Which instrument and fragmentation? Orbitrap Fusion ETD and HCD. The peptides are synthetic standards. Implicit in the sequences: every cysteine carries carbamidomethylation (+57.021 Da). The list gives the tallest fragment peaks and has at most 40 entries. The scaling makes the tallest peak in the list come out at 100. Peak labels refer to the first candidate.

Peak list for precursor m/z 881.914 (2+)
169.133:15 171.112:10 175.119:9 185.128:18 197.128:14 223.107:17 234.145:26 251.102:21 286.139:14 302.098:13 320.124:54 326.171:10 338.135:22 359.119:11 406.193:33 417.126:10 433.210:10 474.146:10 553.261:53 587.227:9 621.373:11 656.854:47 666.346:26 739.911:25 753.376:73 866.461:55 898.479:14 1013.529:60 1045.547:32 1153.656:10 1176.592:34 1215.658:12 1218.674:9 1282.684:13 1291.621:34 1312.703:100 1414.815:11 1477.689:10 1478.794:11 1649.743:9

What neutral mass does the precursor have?
1761.813 Da, the result of (m/z minus 1.00728) times 2.

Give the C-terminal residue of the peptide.
Lysine (K)

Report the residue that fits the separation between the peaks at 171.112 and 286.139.
The step is 115.027; aspartate (D) has residue mass 115.027 and matches it.

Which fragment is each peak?
753.376 (y7); 1013.529 (y9); 866.461 (y8); 320.124 (int FGD); 553.261 (y5); 1291.621 (y11); 1176.592 (y10); 406.193 (y4); 234.145 (y2); 666.346 (y6); 286.139 (b3); 302.098 (int DGE); 359.119 (int GDGE); 1477.689 (y13); 171.112 (b2); 433.210 (int LFGD); 417.126 (int DGED); 587.227 (b6); 1649.743 (y15)

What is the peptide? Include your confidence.
IGDGEDYFLSLFGDSK 0.99